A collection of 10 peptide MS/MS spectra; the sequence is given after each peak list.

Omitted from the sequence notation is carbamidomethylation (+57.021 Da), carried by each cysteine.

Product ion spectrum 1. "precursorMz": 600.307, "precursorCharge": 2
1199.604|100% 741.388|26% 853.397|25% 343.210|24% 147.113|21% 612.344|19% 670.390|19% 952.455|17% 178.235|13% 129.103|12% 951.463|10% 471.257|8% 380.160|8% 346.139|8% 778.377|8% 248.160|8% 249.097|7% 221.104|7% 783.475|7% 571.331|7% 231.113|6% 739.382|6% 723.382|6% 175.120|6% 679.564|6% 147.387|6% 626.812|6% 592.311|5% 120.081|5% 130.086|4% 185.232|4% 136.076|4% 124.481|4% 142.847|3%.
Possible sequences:
  (pyro)-QFSIEHQVTK [0.99]
Calculated mass: 1198.5982 Da
Ions assigned:
1199.604|100% [p] 741.388|26% [y(6)] 853.397|25% [b(7)] 343.210|24% [none] 147.113|21% [y(1)] 612.344|19% [y(5)] 670.390|19% [none] 952.455|17% [b(8)] 178.235|13% [none] 129.103|12% [y(1)-H2O] 951.463|10% [none] 471.257|8% [y(8)++] 380.160|8% [none] 346.139|8% [b(3)] 778.377|8% [none] 248.160|8% [y(2)] 249.097|7% [none] 221.104|7% [none] 783.475|7% [none] 571.331|7% [none] 231.113|6% [a(2)] 739.382|6% [none] 723.382|6% [y(6)-H2O] 175.120|6% [none] 679.564|6% [none] 147.387|6% [none] 626.812|6% [none] 592.311|5% [none] 120.081|5% [imm F] 130.086|4% [y(1)-NH3] 185.232|4% [none] 136.076|4% [none] 124.481|4% [none] 142.847|3% [none].

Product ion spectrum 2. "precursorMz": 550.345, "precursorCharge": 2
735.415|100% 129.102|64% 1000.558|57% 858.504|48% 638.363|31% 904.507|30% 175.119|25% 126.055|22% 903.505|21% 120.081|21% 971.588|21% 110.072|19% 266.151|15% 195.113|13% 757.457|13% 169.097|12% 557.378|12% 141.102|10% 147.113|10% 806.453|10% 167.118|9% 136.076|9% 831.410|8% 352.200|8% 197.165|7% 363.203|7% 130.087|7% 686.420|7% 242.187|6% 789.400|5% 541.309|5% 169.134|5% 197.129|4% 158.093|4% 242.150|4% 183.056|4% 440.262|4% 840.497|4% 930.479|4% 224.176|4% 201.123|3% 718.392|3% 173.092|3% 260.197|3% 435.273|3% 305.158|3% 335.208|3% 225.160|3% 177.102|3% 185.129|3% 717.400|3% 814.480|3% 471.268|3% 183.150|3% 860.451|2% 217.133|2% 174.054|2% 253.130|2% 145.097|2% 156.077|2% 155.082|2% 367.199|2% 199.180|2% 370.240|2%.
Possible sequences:
  KLTAEGLLVR [0.99]
Calculated mass: 1098.6761 Da
Ions assigned:
735.415|100% [none] 129.102|64% [none] 1000.558|57% [none] 858.504|48% [y(8)] 638.363|31% [none] 904.507|30% [none] 175.119|25% [y(1)] 126.055|22% [none] 903.505|21% [none] 120.081|21% [none] 971.588|21% [y(9)] 110.072|19% [none] 266.151|15% [none] 195.113|13% [none] 757.457|13% [y(7)] 169.097|12% [none] 557.378|12% [y(5)] 141.102|10% [none] 147.113|10% [none] 806.453|10% [none] 167.118|9% [none] 136.076|9% [none] 831.410|8% [none] 352.200|8% [none] 197.165|7% [none] 363.203|7% [none] 130.087|7% [none] 686.420|7% [y(6)] 242.187|6% [b(2)] 789.400|5% [none] 541.309|5% [none] 169.134|5% [none] 197.129|4% [none] 158.093|4% [y(1)-NH3] 242.150|4% [none] 183.056|4% [none] 440.262|4% [none] 840.497|4% [y(8)-H2O] 930.479|4% [none] 224.176|4% [b(2)-H2O] 201.123|3% [none] 718.392|3% [none] 173.092|3% [none] 260.197|3% [none] 435.273|3% [none] 305.158|3% [none] 335.208|3% [none] 225.160|3% [b(2)-NH3] 177.102|3% [none] 185.129|3% [none] 717.400|3% [none] 814.480|3% [none] 471.268|3% [none] 183.150|3% [none] 860.451|2% [none] 217.133|2% [none] 174.054|2% [none] 253.130|2% [none] 145.097|2% [none] 156.077|2% [none] 155.082|2% [none] 367.199|2% [none] 199.180|2% [none] 370.240|2% [none].

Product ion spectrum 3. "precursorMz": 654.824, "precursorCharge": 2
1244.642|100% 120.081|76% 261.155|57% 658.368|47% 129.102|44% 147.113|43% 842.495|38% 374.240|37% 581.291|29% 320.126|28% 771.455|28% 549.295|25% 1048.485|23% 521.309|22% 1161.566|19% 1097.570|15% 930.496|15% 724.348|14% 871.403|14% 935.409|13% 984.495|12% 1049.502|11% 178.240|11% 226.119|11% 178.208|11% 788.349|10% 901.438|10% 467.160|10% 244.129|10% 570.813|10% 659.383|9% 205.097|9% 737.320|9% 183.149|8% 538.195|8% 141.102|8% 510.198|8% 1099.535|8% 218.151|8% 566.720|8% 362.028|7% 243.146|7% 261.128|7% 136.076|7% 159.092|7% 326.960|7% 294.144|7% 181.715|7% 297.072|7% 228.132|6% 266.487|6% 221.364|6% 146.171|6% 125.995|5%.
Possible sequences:
  FGDM(ox)ALHFLNK [0.99]
Calculated mass: 1307.6332 Da
Ions assigned:
1244.642|100% [none] 120.081|76% [imm F] 261.155|57% [y(2)] 658.368|47% [y(5)] 129.102|44% [y(1)-H2O] 147.113|43% [y(1)] 842.495|38% [y(7)] 374.240|37% [y(3)] 581.291|29% [y(10)++] 320.126|28% [b(3)] 771.455|28% [y(6)] 549.295|25% [y(10)-CH4SO++] 1048.485|23% [b(9)] 521.309|22% [y(4)] 1161.566|19% [y(10)] 1097.570|15% [y(10)-CH4SO] 930.496|15% [none] 724.348|14% [none] 871.403|14% [none] 935.409|13% [b(8)] 984.495|12% [b(9)-CH4SO] 1049.502|11% [none] 178.240|11% [none] 226.119|11% [none] 178.208|11% [none] 788.349|10% [b(7)] 901.438|10% [none] 467.160|10% [b(4)] 244.129|10% [y(2)-NH3] 570.813|10% [none] 659.383|9% [none] 205.097|9% [b(2)] 737.320|9% [none] 183.149|8% [none] 538.195|8% [b(5)] 141.102|8% [none] 510.198|8% [none] 1099.535|8% [none] 218.151|8% [none] 566.720|8% [none] 362.028|7% [none] 243.146|7% [y(2)-H2O] 261.128|7% [none] 136.076|7% [none] 159.092|7% [none] 326.960|7% [none] 294.144|7% [none] 181.715|7% [none] 297.072|7% [none] 228.132|6% [LN internal] 266.487|6% [none] 221.364|6% [none] 146.171|6% [none] 125.995|5% [none].

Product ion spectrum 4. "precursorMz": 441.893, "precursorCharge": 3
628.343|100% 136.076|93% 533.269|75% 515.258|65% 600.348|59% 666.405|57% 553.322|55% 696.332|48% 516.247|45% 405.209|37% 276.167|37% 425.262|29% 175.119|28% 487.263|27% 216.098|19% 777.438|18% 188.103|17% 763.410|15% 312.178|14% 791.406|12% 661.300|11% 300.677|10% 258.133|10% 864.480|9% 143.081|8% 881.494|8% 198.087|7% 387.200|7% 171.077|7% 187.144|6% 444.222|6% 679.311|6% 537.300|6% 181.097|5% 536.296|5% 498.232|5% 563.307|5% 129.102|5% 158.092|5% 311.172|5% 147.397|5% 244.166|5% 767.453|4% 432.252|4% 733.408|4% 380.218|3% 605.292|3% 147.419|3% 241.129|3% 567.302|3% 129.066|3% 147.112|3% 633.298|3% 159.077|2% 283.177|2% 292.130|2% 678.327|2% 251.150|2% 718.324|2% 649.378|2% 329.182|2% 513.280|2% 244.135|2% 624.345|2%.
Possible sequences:
  TREGALYQETR [0.99]
Calculated mass: 1322.6579 Da
Ions assigned:
628.343|100% [b(6)] 136.076|93% [imm Y] 533.269|75% [y(4)] 515.258|65% [b(5)] 600.348|59% [a(6)] 666.405|57% [none] 553.322|55% [none] 696.332|48% [y(5)] 516.247|45% [y(4)-NH3] 405.209|37% [y(3)] 276.167|37% [y(2)] 425.262|29% [none] 175.119|28% [y(1)] 487.263|27% [a(5)] 216.098|19% [none] 777.438|18% [none] 188.103|17% [none] 763.410|15% [a(7)] 312.178|14% [none] 791.406|12% [b(7)] 661.300|11% [none] 300.677|10% [none] 258.133|10% [b(5)++] 864.480|9% [none] 143.081|8% [none] 881.494|8% [none] 198.087|7% [none] 387.200|7% [b(3)] 171.077|7% [none] 187.144|6% [none] 444.222|6% [b(4)] 679.311|6% [y(5)-NH3] 537.300|6% [none] 181.097|5% [none] 536.296|5% [none] 498.232|5% [b(5)-NH3] 563.307|5% [none] 129.102|5% [none] 158.092|5% [y(1)-NH3] 311.172|5% [none] 147.397|5% [none] 244.166|5% [none] 767.453|4% [none] 432.252|4% [none] 733.408|4% [none] 380.218|3% [none] 605.292|3% [none] 147.419|3% [none] 241.129|3% [b(2)-NH3] 567.302|3% [none] 129.066|3% [GA internal] 147.112|3% [none] 633.298|3% [none] 159.077|2% [none] 283.177|2% [none] 292.130|2% [YQ internal] 678.327|2% [y(5)-H2O] 251.150|2% [none] 718.324|2% [none] 649.378|2% [none] 329.182|2% [none] 513.280|2% [none] 244.135|2% [none] 624.345|2% [none].

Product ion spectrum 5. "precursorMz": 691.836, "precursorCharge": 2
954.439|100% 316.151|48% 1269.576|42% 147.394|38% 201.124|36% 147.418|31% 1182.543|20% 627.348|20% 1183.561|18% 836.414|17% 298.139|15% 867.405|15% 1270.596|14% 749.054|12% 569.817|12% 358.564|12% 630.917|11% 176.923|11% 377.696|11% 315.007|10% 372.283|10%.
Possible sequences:
  ISDISTNTETSSK [0.90]
Calculated mass: 1381.6573 Da
Ions assigned:
954.439|100% [y(9)] 316.151|48% [b(3)] 1269.576|42% [y(12)] 147.394|38% [none] 201.124|36% [b(2)] 147.418|31% [none] 1182.543|20% [y(11)] 627.348|20% [none] 1183.561|18% [none] 836.414|17% [none] 298.139|15% [b(3)-H2O] 867.405|15% [y(8)] 1270.596|14% [none] 749.054|12% [none] 569.817|12% [none] 358.564|12% [none] 630.917|11% [none] 176.923|11% [none] 377.696|11% [none] 315.007|10% [none] 372.283|10% [none].

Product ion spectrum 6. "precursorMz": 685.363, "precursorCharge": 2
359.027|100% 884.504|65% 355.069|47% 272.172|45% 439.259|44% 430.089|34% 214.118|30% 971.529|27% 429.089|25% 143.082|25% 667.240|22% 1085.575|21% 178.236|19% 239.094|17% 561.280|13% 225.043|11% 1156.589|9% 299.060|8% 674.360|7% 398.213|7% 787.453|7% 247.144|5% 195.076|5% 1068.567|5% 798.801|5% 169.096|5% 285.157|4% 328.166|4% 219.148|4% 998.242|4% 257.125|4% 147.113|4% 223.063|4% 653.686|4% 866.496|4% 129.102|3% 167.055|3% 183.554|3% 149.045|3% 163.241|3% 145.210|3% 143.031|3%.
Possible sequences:
  AAAANSPLLYNHK [0.99]
Calculated mass: 1368.7150 Da
Ions assigned:
359.027|100% [none] 884.504|65% [y(7)] 355.069|47% [none] 272.172|45% [none] 439.259|44% [none] 430.089|34% [none] 214.118|30% [b(3)] 971.529|27% [y(8)] 429.089|25% [none] 143.082|25% [b(2)] 667.240|22% [none] 1085.575|21% [y(9)] 178.236|19% [none] 239.094|17% [none] 561.280|13% [y(4)] 225.043|11% [none] 1156.589|9% [y(10)] 299.060|8% [none] 674.360|7% [y(5)] 398.213|7% [y(3)] 787.453|7% [y(6)] 247.144|5% [none] 195.076|5% [none] 1068.567|5% [b(11)-H2O] 798.801|5% [none] 169.096|5% [none] 285.157|4% [b(4)] 328.166|4% [none] 219.148|4% [none] 998.242|4% [none] 257.125|4% [AAN internal] 147.113|4% [y(1)] 223.063|4% [none] 653.686|4% [none] 866.496|4% [none] 129.102|3% [y(1)-H2O] 167.055|3% [none] 183.554|3% [none] 149.045|3% [none] 163.241|3% [none] 145.210|3% [none] 143.031|3% [none].

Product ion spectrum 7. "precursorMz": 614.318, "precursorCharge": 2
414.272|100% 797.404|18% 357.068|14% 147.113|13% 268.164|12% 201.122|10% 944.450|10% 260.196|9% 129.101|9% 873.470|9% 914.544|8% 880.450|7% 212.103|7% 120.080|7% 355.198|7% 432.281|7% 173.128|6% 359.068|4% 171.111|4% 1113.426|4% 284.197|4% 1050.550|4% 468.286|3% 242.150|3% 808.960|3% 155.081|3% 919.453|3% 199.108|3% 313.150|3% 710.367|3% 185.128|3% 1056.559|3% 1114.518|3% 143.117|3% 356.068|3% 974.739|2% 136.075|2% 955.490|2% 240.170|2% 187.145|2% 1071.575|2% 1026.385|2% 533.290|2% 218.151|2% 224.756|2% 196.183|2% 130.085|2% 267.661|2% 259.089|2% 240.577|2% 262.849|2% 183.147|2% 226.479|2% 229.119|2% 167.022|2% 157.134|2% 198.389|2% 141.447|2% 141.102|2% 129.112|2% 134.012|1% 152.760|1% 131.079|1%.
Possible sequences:
  LGLM(ox)SYDTALK [0.99]
Calculated mass: 1226.6217 Da
Ions assigned:
414.272|100% [y(4)-H2O] 797.404|18% [y(7)] 357.068|14% [none] 147.113|13% [y(1)] 268.164|12% [none] 201.122|10% [none] 944.450|10% [y(8)] 260.196|9% [y(2)] 129.101|9% [y(1)-H2O] 873.470|9% [none] 914.544|8% [none] 880.450|7% [none] 212.103|7% [none] 120.080|7% [none] 355.198|7% [none] 432.281|7% [y(4)] 173.128|6% [none] 359.068|4% [none] 171.111|4% [b(2)] 1113.426|4% [none] 284.197|4% [b(3)] 1050.550|4% [y(10)-CH4SO] 468.286|3% [none] 242.150|3% [none] 808.960|3% [none] 155.081|3% [none] 919.453|3% [none] 199.108|3% [none] 313.150|3% [none] 710.367|3% [y(6)] 185.128|3% [AL internal] 1056.559|3% [none] 1114.518|3% [none] 143.117|3% [a(2)] 356.068|3% [none] 974.739|2% [none] 136.075|2% [imm Y] 955.490|2% [none] 240.170|2% [none] 187.145|2% [none] 1071.575|2% [none] 1026.385|2% [none] 533.290|2% [none] 218.151|2% [none] 224.756|2% [none] 196.183|2% [none] 130.085|2% [y(1)-NH3] 267.661|2% [none] 259.089|2% [none] 240.577|2% [none] 262.849|2% [none] 183.147|2% [none] 226.479|2% [none] 229.119|2% [none] 167.022|2% [none] 157.134|2% [AL-CO internal] 198.389|2% [none] 141.447|2% [none] 141.102|2% [none] 129.112|2% [none] 134.012|1% [none] 152.760|1% [none] 131.079|1% [none].

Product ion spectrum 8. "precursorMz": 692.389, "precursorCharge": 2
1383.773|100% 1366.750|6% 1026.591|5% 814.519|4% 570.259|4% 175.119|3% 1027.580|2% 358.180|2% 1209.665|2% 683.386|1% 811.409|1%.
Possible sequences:
  NSRPDQILTLAR [0.90]
Calculated mass: 1382.7630 Da
Ions assigned:
1383.773|100% [p] 1366.750|6% [none] 1026.591|5% [y(9)] 814.519|4% [y(7)] 570.259|4% [b(5)] 175.119|3% [y(1)] 1027.580|2% [none] 358.180|2% [b(3)] 1209.665|2% [b(11)] 683.386|1% [p-H2O++] 811.409|1% [b(7)].

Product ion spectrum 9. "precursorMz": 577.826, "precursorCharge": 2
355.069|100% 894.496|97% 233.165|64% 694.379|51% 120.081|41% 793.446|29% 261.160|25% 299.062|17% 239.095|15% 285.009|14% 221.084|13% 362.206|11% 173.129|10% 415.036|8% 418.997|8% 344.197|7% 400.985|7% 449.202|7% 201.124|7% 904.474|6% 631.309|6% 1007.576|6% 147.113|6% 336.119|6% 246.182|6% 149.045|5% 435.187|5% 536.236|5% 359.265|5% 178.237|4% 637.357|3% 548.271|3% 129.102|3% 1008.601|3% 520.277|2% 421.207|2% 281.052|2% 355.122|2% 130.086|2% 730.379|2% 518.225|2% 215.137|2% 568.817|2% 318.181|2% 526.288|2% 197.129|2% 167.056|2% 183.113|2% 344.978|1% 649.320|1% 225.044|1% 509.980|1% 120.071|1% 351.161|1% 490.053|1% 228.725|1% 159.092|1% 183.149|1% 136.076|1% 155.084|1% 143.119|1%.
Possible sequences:
  FLTVGYDIVK [0.99]
Calculated mass: 1153.6383 Da
Ions assigned:
355.069|100% [none] 894.496|97% [y(8)] 233.165|64% [a(2)] 694.379|51% [y(6)] 120.081|41% [imm F] 793.446|29% [y(7)] 261.160|25% [b(2)] 299.062|17% [none] 239.095|15% [none] 285.009|14% [none] 221.084|13% [none] 362.206|11% [b(3)] 173.129|10% [TV-CO internal] 415.036|8% [none] 418.997|8% [none] 344.197|7% [b(3)-H2O] 400.985|7% [none] 449.202|7% [GYDI internal] 201.124|7% [TV internal] 904.474|6% [none] 631.309|6% [none] 1007.576|6% [y(9)] 147.113|6% [y(1)] 336.119|6% [GYD internal] 246.182|6% [y(2)] 149.045|5% [none] 435.187|5% [VGYD internal] 536.236|5% [none] 359.265|5% [y(3)] 178.237|4% [none] 637.357|3% [y(5)] 548.271|3% [none] 129.102|3% [y(1)-H2O] 1008.601|3% [none] 520.277|2% [none] 421.207|2% [TVGY internal] 281.052|2% [none] 355.122|2% [none] 130.086|2% [y(1)-NH3] 730.379|2% [none] 518.225|2% [none] 215.137|2% [LT internal] 568.817|2% [p-H2O++] 318.181|2% [none] 526.288|2% [none] 197.129|2% [LT-H2O internal] 167.056|2% [none] 183.113|2% [TV-H2O internal] 344.978|1% [none] 649.320|1% [none] 225.044|1% [none] 509.980|1% [none] 120.071|1% [none] 351.161|1% [none] 490.053|1% [none] 228.725|1% [none] 159.092|1% [none] 183.149|1% [none] 136.076|1% [imm Y] 155.084|1% [none] 143.119|1% [none].

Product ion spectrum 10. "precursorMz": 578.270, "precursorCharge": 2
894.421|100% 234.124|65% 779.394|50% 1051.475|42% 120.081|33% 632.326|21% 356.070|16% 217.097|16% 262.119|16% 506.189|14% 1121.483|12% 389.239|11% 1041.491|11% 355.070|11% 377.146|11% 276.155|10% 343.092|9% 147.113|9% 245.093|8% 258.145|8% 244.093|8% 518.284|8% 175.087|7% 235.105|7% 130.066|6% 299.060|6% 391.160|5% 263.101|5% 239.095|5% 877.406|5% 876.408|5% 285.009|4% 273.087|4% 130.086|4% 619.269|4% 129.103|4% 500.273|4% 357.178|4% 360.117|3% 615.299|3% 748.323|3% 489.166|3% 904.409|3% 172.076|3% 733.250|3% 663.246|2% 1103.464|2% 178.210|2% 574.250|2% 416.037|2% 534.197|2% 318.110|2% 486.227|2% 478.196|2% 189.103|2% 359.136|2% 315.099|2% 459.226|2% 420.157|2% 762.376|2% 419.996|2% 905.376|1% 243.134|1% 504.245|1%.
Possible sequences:
  NFDFNELEK [0.99]
Calculated mass: 1154.5244 Da
Ions assigned:
894.421|100% [y(7)] 234.124|65% [a(2)] 779.394|50% [y(6)] 1051.475|42% [none] 120.081|33% [imm F] 632.326|21% [y(5)] 356.070|16% [none] 217.097|16% [none] 262.119|16% [b(2)] 506.189|14% [DFNE internal] 1121.483|12% [none] 389.239|11% [y(3)] 1041.491|11% [y(8)] 355.070|11% [none] 377.146|11% [b(3)] 276.155|10% [y(2)] 343.092|9% [none] 147.113|9% [y(1)] 245.093|8% [b(2)-NH3] 258.145|8% [y(2)-H2O] 244.093|8% [NE internal] 518.284|8% [y(4)] 175.087|7% [none] 235.105|7% [none] 130.066|6% [none] 299.060|6% [none] 391.160|5% [FNE internal] 263.101|5% [FD internal] 239.095|5% [none] 877.406|5% [y(7)-H2O isotope] 876.408|5% [y(7)-H2O] 285.009|4% [none] 273.087|4% [none] 130.086|4% [y(1)-NH3] 619.269|4% [none] 129.103|4% [y(1)-H2O] 500.273|4% [y(4)-H2O] 357.178|4% [NEL internal] 360.117|3% [b(3)-NH3] 615.299|3% [y(5)-NH3] 748.323|3% [none] 489.166|3% [none] 904.409|3% [none] 172.076|3% [none] 733.250|3% [none] 663.246|2% [none] 1103.464|2% [none] 178.210|2% [none] 574.250|2% [none] 416.037|2% [none] 534.197|2% [none] 318.110|2% [none] 486.227|2% [none] 478.196|2% [none] 189.103|2% [none] 359.136|2% [b(3)-H2O] 315.099|2% [none] 459.226|2% [none] 420.157|2% [none] 762.376|2% [none] 419.996|2% [none] 905.376|1% [none] 243.134|1% [EL internal] 504.245|1% [FNEL internal].

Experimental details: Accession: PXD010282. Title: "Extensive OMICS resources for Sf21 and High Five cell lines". Organisms in this study: Spodoptera frugiperda and Trichoplusia ni. Proteolysis: trypsin. Where isotope peaks gave a fragment's charge, it was converted to its singly charged m/z.